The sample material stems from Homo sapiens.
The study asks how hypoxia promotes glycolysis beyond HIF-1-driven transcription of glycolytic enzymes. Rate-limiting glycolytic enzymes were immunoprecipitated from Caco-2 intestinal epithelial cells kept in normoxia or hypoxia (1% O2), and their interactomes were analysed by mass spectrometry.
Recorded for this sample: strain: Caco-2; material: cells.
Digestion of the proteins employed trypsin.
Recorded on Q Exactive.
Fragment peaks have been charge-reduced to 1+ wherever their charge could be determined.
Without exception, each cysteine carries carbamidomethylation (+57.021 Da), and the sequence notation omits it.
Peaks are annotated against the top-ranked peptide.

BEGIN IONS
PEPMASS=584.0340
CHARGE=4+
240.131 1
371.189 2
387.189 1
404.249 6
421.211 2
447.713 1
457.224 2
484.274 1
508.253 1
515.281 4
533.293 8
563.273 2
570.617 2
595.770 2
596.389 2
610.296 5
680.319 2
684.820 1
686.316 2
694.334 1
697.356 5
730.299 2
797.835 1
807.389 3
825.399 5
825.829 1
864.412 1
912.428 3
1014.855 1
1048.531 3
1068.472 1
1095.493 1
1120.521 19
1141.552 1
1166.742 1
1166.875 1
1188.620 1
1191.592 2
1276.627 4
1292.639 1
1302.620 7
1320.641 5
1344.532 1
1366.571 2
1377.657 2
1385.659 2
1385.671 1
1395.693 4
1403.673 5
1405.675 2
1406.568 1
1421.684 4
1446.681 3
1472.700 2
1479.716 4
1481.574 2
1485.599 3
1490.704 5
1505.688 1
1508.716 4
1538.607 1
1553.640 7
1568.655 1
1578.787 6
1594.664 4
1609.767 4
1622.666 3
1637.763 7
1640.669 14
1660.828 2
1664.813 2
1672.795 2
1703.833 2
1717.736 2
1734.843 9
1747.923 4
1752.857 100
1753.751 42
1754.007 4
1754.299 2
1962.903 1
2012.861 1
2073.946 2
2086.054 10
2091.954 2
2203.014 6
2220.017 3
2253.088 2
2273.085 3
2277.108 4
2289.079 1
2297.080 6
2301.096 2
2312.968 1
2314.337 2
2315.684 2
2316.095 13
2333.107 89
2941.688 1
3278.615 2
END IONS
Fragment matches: y3 (404.249), y4 (533.293), y6 (825.399), y7 (912.428), y11 (1366.571), y16 (1962.903), y17 (2091.954), y18 (2220.017), b3 (371.189), b4 (484.274), b9 (1120.521), b11 (1320.641), b12 (1421.684), b13 (1508.716), b14 (1637.763), y4-18 (515.281), y6-18 (807.389), y7-18(2+) (447.713), y17-18 (2073.946), y18-17 (2203.014), b11-18 (1302.620), b12-18 (1403.673), b13-18 (1490.704), a11 (1292.639), a14 (1609.767), p (2333.107)
Top candidate: IQEIIEQLDVTTSEYEKEK with a potassium ion in place of a proton (+37.956 Da); the site is not settled
Certainty: 0.90
Protein match: 60 kDa heat shock protein, mitochondrial (HSPD1, P10809)
Position in protein: 371-389
Neutral mass: 2332.107 Da